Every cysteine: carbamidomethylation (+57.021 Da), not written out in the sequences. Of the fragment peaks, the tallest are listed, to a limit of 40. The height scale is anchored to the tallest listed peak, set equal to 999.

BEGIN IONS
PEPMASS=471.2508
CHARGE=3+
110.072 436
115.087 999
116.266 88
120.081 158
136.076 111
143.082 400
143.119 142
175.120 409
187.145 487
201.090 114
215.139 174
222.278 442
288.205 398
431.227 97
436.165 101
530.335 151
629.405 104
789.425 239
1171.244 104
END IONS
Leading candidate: AATLEHCVLEIR (99%)
Calculated monoisotopic mass: 1410.7289 Da; Precursor mass error: +1.2 ppm; Share of listed intensity explained: 74%; Backbone bonds with an ion: 6 of 11; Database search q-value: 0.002; Organism: Sordaria macrospora; Neutral mass: 1410.731 Da; Peptide ends: one end was not made by the enzyme; Order not shown by the fragments: T3-H6, L9-E10
Peaks accounted for:
imm H: 110.072
a2: 115.087
b2: 143.082
y1: 175.120
int. TL-CO: 187.145
int. TL: 215.139
y2: 288.205
y4: 530.335
y5: 629.405
y6: 789.425

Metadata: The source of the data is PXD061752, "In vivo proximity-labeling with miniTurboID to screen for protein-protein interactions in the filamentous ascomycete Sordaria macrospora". The sample derives from Sordaria macrospora. The sample: material: mycelium, biotin affinity-enriched proteins; medium: Biomalt maize medium. The proteins underwent trypsin digestion. Instrument of acquisition: Q Exactive HF. Processing: isotope clusters collapsed and converted to charge 1; other peaks left as measured.